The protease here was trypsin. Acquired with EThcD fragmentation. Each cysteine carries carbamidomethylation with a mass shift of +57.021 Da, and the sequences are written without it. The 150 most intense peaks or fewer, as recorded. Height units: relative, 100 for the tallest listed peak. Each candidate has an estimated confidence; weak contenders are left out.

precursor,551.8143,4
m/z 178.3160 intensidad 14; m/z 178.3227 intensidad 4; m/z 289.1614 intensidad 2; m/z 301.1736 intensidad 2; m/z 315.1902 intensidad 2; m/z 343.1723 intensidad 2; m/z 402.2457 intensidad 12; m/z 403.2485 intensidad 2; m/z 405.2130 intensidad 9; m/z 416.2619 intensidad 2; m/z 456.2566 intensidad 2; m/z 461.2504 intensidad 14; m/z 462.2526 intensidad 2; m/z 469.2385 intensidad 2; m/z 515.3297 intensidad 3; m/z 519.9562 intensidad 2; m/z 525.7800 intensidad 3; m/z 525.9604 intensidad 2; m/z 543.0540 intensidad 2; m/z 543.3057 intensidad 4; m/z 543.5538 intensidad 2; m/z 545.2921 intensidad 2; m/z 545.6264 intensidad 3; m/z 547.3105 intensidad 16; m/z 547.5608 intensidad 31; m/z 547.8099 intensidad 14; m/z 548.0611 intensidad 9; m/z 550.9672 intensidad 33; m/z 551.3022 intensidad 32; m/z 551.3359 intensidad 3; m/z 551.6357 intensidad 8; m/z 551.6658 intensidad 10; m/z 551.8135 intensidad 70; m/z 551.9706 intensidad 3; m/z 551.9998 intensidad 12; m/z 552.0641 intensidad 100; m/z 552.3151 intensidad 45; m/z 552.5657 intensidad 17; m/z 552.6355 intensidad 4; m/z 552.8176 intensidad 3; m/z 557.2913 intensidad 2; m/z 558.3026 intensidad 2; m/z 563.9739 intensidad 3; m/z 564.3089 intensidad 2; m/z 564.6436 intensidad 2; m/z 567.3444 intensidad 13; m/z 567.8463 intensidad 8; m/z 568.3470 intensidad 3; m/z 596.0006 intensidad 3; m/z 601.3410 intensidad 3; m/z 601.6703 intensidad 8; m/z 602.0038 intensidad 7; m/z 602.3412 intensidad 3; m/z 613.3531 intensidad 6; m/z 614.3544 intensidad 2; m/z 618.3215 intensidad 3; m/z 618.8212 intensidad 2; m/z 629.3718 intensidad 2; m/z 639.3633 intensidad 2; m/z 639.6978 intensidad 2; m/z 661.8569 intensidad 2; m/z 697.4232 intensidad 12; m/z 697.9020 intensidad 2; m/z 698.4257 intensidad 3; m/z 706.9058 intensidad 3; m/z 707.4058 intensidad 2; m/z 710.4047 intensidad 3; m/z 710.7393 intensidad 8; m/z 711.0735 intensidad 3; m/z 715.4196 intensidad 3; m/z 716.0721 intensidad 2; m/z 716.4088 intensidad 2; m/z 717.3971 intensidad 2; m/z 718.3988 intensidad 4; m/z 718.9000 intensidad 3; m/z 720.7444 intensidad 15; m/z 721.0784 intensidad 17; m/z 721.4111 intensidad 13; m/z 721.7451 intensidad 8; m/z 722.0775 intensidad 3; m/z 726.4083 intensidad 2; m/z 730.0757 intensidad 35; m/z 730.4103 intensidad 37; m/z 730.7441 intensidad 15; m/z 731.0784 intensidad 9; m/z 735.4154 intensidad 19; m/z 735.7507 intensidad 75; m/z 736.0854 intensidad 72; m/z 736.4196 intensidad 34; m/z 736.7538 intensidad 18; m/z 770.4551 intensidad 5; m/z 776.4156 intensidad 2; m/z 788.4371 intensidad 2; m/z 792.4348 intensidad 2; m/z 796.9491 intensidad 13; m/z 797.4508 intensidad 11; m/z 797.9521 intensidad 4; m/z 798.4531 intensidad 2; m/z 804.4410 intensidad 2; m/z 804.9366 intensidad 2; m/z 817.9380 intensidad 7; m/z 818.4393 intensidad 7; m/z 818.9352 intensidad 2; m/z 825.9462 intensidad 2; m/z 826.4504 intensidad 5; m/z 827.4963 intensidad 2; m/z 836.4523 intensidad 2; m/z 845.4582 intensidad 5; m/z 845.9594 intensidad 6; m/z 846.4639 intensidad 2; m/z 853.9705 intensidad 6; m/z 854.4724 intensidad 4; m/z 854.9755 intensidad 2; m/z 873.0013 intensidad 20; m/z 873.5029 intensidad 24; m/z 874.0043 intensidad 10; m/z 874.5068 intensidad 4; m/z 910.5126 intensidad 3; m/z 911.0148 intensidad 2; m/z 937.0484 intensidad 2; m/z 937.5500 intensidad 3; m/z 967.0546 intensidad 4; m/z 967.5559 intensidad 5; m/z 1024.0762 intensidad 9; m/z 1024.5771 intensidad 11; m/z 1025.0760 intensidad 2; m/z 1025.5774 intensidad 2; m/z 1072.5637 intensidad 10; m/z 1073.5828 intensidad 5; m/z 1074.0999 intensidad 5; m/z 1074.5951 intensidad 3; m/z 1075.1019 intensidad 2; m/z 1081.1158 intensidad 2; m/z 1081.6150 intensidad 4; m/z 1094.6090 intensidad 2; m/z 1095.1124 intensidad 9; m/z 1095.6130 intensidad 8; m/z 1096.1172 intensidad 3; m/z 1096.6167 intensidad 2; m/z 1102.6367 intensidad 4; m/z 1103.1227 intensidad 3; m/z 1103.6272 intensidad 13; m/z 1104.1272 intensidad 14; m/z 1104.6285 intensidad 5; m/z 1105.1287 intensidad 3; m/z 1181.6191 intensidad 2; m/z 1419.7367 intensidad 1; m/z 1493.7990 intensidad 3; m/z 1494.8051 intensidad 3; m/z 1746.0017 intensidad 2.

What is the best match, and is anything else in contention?
EWKVPLLIHQPAYNLLNR [0.99]

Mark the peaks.
289.1614,y2
315.1902,y5(2+)
402.2457,y3
403.2485,y3 M+1
461.2504,c3
462.2526,c3 M+1
515.3297,y4
525.9604,b13(3+)
547.3105,p-H2O(4+)
547.5608,p-NH3(4+)
547.8099,p-NH3(4+) M+1
548.0611,p-NH3(4+) M+2
551.8135,p(4+)
552.0641,p(4+) M+1
552.3151,p(4+) M+2
552.5657,p(4+) M+3
563.9739,b14(3+)
564.3089,b14(3+) M+1
564.6436,b14(3+) M+2
567.3444,c9(2+)
567.8463,c9(2+) M+1
568.3470,c9(2+) M+2
601.6703,b15(3+)
602.0038,b15(3+) M+1
602.3412,b15(3+) M+2
613.3531,z5
614.3544,z5 M+1
629.3718,y5
639.3633,b16(3+)
639.6978,b16(3+) M+1
661.8569,z11(2+)
697.9020,b12-H2O(2+)
706.9058,b12(2+)
707.4058,b12(2+) M+1
715.4196,c12(2+)
735.4154,p(3+)
770.4551,c6
776.4156,z6
788.4371,b13(2+)
792.4348,y6
796.9491,c13(2+)
797.4508,c13(2+) M+1
797.9521,c13(2+) M+2
798.4531,c13(2+) M+3
836.4523,b14-H2O(2+)
845.4582,b14(2+)
845.9594,b14(2+) M+1
846.4639,b14(2+) M+2
853.9705,c14(2+)
854.4724,c14(2+) M+1
854.9755,c14(2+) M+2
873.0013,z15(2+)
873.5029,z15(2+) M+1
874.0043,z15(2+) M+2
874.5068,z15(2+) M+3
910.5126,c15(2+)
911.0148,c15(2+) M+1
937.0484,z16(2+)
937.5500,z16(2+) M+1
967.0546,c16(2+)
967.5559,c16(2+) M+1
1024.0762,c17(2+)
1024.5771,c17(2+) M+1
1025.0760,c17(2+) M+2
1025.5774,c17(2+) M+3
1072.5637,z9
1746.0017,z15+H

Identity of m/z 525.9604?
The peak at m/z 525.9604 is assigned to b13(3+), which represents the first 13 residues (EWKVPLLIHQPAY), charge 3+.

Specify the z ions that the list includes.
z5, z6, z9, z11, z15 and z16.

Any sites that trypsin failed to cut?
Missed cleavages: 1; C-terminal to K3.